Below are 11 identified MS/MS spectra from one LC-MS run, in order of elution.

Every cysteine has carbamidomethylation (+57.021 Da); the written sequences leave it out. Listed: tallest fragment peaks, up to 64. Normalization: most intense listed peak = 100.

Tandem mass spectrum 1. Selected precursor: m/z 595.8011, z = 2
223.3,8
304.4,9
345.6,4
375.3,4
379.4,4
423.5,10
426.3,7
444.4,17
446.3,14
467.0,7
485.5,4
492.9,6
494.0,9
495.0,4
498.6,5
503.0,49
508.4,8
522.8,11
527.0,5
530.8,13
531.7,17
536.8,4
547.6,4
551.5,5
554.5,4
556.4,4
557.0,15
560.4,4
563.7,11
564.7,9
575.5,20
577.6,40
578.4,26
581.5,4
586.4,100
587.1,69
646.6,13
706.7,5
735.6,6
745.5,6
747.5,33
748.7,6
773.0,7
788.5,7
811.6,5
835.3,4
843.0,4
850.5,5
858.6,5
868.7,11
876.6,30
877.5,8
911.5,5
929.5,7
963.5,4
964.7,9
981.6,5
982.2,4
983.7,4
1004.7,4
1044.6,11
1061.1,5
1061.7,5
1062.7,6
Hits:
* GEKETAEALDK [99%]
Matched intensity: 48%
Bond coverage: 9 of 10
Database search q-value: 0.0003
What each peak is: 375.3 y3, 426.3 b4-H2O, 444.4 b4, 446.3 y4, 494.0 y9-H2O++, 503.0 y9++, 522.8 b10++, 575.5 y5, 586.4 p-H2O++, 646.6 y6, 745.5 b7, 747.5 y7, 788.5 a8, 858.6 y8-H2O, 876.6 y8, 877.5 y8 13C, 911.5 b9-H2O, 929.5 b9, 1004.7 y9, 1044.6 b10

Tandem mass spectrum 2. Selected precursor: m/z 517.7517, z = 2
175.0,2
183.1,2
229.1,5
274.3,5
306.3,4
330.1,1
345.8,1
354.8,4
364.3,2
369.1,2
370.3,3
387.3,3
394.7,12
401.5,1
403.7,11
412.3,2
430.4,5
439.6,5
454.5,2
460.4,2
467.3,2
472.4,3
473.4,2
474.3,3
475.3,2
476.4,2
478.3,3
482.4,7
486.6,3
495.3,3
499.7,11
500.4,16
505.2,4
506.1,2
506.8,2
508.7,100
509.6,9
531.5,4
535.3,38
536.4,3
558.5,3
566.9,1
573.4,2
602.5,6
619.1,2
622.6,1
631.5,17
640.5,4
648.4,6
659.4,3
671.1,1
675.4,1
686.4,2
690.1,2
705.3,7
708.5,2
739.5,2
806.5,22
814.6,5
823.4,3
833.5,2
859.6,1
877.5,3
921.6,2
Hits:
* LDTGIGNCGK [99%]
Matched intensity: 63%
Bond coverage: 6 of 9
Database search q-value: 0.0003
What each peak is: 229.1 b2, 364.3 y3, 387.3 b4, 394.7 y8-H2O++, 403.7 y8++, 478.3 y4, 482.4 b5-H2O, 500.4 b5, 508.7 p-H2O++, 535.3 y5, 536.4 y5 13C, 631.5 y6-NH3, 648.4 y6, 806.5 y8, 921.6 y9

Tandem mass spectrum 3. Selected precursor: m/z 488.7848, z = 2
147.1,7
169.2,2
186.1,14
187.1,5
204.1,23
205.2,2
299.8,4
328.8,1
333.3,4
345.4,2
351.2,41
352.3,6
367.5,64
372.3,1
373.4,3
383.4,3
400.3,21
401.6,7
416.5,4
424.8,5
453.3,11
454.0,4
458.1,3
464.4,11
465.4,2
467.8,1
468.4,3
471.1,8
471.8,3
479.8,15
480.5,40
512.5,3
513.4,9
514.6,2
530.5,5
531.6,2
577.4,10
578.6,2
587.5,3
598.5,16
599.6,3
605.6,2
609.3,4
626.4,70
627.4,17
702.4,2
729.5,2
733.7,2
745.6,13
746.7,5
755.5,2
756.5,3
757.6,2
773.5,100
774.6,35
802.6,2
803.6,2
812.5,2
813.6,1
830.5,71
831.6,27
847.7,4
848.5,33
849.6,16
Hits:
* AGDRILFGK [99%]
Matched intensity: 76%
Bond coverage: 8 of 8
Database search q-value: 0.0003
What each peak is: 147.1 y1, 186.1 y2-H2O, 204.1 y2, 333.3 y3-H2O, 351.2 y3, 352.3 y3 13C, 367.5 y6++, 383.4 b4-NH3, 400.3 b4, 424.8 y7++, 453.3 y8++, 464.4 y4, 465.4 y4 13C, 479.8 p-H2O++, 513.4 b5, 514.6 b5 13C, 577.4 y5, 578.6 y5 13C, 609.3 b6-NH3, 626.4 b6, 627.4 b6 13C, 756.5 b7-NH3, 773.5 b7, 774.6 b7 13C, 802.6 a8, 812.5 b8-H2O, 813.6 b8-H2O 13C, 830.5 b8, 848.5 y7, 849.6 y7 13C

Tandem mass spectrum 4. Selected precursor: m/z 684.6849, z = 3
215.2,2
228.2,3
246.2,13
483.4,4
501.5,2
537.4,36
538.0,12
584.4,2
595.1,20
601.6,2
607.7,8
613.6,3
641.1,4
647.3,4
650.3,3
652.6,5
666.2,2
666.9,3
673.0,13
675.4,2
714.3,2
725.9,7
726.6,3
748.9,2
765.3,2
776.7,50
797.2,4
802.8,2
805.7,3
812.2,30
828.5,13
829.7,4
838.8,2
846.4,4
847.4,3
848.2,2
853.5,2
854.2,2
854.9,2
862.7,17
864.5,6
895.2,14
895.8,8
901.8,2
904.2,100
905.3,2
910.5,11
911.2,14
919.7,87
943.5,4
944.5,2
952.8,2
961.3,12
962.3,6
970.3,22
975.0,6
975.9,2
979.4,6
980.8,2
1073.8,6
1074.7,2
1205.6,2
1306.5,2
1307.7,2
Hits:
* ITNTATFDDPKVKEMDVK [99%]
Matched intensity: 71%
Bond coverage: 9 of 17
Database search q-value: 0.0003
What each peak is: 215.2 b2, 228.2 y2-H2O, 246.2 y2, 483.4 b5-H2O, 501.5 b5, 537.4 y9++, 595.1 y10++, 725.9 y12++, 776.7 y13++, 812.2 y14++, 853.5 y15-H2O++, 862.7 y15++, 864.5 b8, 895.2 b16-H2O++, 904.2 b16++, 910.5 y16-H2O++, 919.7 y16++, 970.3 y17++, 979.4 b9, 1073.8 y9, 1074.7 y9 13C

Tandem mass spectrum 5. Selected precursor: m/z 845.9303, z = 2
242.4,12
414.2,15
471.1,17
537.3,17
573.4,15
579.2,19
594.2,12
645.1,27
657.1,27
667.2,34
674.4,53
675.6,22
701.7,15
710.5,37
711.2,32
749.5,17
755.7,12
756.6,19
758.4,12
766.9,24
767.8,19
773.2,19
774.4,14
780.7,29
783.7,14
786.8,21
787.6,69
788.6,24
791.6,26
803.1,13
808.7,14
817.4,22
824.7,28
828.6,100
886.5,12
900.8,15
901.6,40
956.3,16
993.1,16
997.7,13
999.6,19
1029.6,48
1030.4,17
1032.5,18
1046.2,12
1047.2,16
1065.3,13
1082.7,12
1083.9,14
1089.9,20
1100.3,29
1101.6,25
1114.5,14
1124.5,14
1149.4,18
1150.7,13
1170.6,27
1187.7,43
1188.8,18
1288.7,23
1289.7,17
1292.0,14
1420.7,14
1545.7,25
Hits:
* SAIMTSAEILNFEHK [99%]
Matched intensity: 31%
Bond coverage: 8 of 14
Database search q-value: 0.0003
What each peak is: 573.4 b6-H2O, 645.1 y11++, 674.4 y5, 710.5 y12++, 773.2 b14++, 787.6 y6, 788.6 y6 13C, 791.6 b8, 886.5 b9-H2O, 999.6 b10-H2O, 1029.6 y8, 1187.7 y10, 1188.8 y10 13C, 1288.7 y11, 1289.7 y11 13C

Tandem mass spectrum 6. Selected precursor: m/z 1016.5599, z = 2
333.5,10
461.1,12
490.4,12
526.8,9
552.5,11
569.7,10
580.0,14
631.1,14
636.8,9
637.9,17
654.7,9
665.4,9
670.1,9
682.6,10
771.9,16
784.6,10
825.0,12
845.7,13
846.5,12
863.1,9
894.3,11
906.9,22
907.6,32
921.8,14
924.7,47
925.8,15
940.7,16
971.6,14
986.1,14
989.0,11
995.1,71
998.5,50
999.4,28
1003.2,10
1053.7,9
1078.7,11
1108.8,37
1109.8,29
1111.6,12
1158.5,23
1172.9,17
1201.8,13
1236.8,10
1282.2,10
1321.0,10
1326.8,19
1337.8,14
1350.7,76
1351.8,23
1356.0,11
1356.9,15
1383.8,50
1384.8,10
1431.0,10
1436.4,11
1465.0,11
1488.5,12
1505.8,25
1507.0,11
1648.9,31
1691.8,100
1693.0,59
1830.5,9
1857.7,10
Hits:
* AIRPMLPTVEQFPYTLR [99%]
Matched intensity: 42%
Bond coverage: 6 of 16
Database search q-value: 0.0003
What each peak is: 490.4 b9++, 552.5 y4 or b5-NH3, 665.4 b6-NH3, 682.6 b6, 846.5 y14++, 907.6 y7-NH3, 924.7 y7 or y15++, 1053.7 y8, 1108.8 b10, 1109.8 b10 13C, 1236.8 b11, 1350.7 y11, 1351.8 y11 13C, 1383.8 b12, 1384.8 b12 13C, 1691.8 y14, 1693.0 y14 13C

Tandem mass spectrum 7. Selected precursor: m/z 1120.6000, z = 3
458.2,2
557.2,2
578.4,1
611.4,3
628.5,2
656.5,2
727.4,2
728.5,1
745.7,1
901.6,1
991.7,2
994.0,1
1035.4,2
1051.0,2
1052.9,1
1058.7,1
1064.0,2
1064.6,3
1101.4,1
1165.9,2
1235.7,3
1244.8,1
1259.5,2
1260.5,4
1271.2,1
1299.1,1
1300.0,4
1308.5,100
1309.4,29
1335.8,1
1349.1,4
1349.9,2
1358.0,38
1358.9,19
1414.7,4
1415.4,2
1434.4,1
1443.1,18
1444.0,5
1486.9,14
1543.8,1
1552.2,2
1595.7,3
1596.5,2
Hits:
* VASMSGIVPSTETIANGTYPVSRPLFFYVKK [90%]
Matched intensity: 58%
Bond coverage: 7 of 30
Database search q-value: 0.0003
What each peak is: 727.4 b8-H2O, 728.5 b8-H2O 13C, 1260.5 b13, 1308.5 y23++, 1358.0 y24++, 1414.7 y25++, 1443.1 y26++, 1552.2 y28++, 1595.7 y29++

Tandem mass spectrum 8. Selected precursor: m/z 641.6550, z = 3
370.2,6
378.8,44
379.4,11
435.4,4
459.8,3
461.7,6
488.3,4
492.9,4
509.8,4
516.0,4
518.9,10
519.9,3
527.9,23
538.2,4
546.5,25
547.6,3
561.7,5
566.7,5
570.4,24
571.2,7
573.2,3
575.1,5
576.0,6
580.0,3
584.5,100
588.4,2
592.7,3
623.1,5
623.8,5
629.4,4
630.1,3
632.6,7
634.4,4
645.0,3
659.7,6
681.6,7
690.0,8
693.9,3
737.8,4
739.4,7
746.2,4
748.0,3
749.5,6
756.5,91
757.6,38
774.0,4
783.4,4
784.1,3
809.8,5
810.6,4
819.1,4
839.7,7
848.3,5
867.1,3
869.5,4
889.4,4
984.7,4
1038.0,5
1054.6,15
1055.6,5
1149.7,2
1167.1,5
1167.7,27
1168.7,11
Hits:
* MELHDLAEDLPINWAR [99%]
Matched intensity: 62%
Bond coverage: 4 of 15
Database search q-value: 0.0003
What each peak is: 378.8 y6++, 492.9 y8++, 518.9 b9-H2O++, 527.9 b9++, 546.5 y4, 547.6 y4 13C, 584.5 b10++, 756.5 y6, 757.6 y6 13C, 869.5 y7, 984.7 y8, 1054.6 b9, 1055.6 b9 13C, 1167.7 b10, 1168.7 b10 13C

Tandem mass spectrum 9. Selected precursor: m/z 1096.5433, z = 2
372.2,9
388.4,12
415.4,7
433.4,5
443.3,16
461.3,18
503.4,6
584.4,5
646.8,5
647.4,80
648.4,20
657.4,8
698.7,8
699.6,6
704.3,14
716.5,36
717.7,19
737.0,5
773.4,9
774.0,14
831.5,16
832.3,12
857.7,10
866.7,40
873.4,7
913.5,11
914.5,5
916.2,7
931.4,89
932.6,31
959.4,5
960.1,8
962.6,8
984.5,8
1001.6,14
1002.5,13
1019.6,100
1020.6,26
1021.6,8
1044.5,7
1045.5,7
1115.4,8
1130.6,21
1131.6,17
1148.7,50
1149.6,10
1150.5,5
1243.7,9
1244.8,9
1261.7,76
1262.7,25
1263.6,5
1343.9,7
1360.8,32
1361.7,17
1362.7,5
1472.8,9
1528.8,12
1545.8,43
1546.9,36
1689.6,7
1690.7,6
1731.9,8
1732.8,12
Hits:
* [Gln->pyro-Glu]-QYSVWGQVIEGMDNVDKIK [99%]
Matched intensity: 82%
Bond coverage: 14 of 18
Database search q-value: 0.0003
What each peak is: 388.4 y3, 433.4 a4, 443.3 b4-H2O, 461.3 b4, 503.4 y4, 584.4 y5-H2O, 647.4 b5, 648.4 b5 13C, 704.3 b6, 716.5 y6, 717.7 y6 13C, 773.4 y14++, 831.5 y7, 857.7 y15-H2O++, 866.7 y15++, 913.5 b8-H2O, 916.2 y16++, 931.4 b8, 932.6 b8 13C, 959.4 y17++, 962.6 y8, 1001.6 y9-H2O, 1019.6 y9, 1020.6 y9 13C, 1044.5 b9, 1130.6 y10-H2O, 1148.7 y10, 1149.6 y10 13C, 1243.7 y11-H2O, 1244.8 y11-H2O 13C, 1261.7 y11, 1262.7 y11 13C, 1360.8 y12, 1361.7 b12, 1362.7 b12 13C, 1528.8 y14-NH3, 1545.8 y14, 1546.9 y14 13C, 1731.9 y15

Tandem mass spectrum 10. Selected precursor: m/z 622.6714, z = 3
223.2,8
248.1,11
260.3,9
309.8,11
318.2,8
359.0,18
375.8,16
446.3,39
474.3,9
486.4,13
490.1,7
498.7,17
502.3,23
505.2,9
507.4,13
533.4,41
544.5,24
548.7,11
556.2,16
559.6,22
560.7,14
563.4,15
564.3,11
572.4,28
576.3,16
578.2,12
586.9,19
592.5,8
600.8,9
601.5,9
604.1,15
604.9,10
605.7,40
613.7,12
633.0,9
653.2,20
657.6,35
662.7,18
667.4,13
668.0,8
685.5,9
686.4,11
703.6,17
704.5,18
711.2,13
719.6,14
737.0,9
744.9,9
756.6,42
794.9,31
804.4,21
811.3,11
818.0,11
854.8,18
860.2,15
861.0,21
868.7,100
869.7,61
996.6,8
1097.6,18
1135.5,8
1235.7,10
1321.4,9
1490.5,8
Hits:
* VFAPEIVYEDAVSSVLK [99%]
Matched intensity: 30%
Bond coverage: 8 of 16
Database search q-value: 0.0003
What each peak is: 260.3 y2, 446.3 y4, 474.3 y9++, 533.4 y5, 544.5 b5, 556.2 y10++, 605.7 y11++, 657.6 b6, 667.4 b12++, 685.5 y7-H2O, 703.6 y7, 711.2 b13++, 756.6 b7, 794.9 b15-H2O++

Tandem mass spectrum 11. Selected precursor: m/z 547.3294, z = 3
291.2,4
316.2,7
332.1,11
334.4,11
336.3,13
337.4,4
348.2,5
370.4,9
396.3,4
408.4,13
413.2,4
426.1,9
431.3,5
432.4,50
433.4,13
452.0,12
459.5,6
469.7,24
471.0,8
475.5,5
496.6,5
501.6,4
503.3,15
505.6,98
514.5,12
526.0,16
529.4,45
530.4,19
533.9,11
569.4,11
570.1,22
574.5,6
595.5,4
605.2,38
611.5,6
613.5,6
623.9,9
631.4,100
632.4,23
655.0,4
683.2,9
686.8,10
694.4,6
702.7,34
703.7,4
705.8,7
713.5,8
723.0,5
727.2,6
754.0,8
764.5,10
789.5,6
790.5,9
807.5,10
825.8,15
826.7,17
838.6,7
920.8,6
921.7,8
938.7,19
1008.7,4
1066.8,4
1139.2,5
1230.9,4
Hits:
* ISLADLIVLAGAAGVEK [90%]
Matched intensity: 50%
Bond coverage: 8 of 16
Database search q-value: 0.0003
What each peak is: 316.2 y7++, 408.4 y9++, 432.4 y4, 433.4 y4 13C, 496.6 b10-H2O++, 503.3 y5, 505.6 b10++, 514.5 y11++, 533.9 b11++, 569.4 b12++, 574.5 y6, 595.5 b6-H2O, 605.2 b13++, 613.5 b6, 631.4 y7, 632.4 y7 13C, 655.0 y14-H2O++, 683.2 b15++, 938.7 b9, 1066.8 b11

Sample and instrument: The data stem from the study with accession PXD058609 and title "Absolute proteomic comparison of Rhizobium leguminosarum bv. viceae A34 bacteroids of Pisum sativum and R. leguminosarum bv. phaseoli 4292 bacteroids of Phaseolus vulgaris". Sample details: material: root nodule bacteroids. Protein digestion was performed with trypsin. Instrument: LTQ Orbitrap, CID. Expect fragment mass errors of up to 0.5 m/z.